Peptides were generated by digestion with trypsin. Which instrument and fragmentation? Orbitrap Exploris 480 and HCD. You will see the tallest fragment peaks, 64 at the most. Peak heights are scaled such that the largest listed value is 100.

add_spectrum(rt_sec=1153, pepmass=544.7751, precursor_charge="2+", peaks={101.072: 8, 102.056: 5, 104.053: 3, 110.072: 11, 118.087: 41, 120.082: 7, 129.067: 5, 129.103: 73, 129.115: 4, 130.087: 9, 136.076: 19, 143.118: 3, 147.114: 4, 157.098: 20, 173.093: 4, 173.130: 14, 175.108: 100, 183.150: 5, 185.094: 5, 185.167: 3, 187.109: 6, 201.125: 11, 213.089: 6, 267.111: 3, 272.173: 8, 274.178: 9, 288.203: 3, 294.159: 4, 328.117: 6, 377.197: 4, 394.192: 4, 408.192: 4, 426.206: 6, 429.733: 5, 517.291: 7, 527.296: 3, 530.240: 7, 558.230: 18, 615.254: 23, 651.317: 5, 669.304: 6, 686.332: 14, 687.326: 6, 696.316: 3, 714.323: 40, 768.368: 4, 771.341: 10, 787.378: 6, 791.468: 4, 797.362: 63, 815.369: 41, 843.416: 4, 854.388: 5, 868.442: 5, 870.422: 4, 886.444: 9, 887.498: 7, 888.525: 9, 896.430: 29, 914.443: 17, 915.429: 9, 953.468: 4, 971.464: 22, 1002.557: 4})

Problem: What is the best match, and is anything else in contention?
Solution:
  GAYEHGVTVGV (99%)

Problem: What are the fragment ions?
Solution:
  101.07 a(2)
  102.06 imm E
  110.07 imm H
  118.09 y(1)
  129.07 b(2)
  136.08 imm Y
  157.10 y(2)-H2O
  173.13 VT-CO internal
  175.11 y(2)
  201.13 VT internal
  267.11 EH internal
  274.18 y(3)
  294.16 HGV internal
  408.19 b(8)(2+)
  530.24 a(5)
  558.23 b(5)
  615.25 b(6)
  686.33 a(7)
  696.32 b(7)-H2O
  714.32 b(7)
  787.38 a(8)
  797.36 b(8)-H2O
  815.37 b(8)
  886.44 a(9)
  896.43 b(9)-H2O
  914.44 b(9)
  971.46 b(10)

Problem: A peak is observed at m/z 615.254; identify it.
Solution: You are looking at b(6) at m/z 615.254, which corresponds to the first 6 residues (GAYEHG), charge 1+.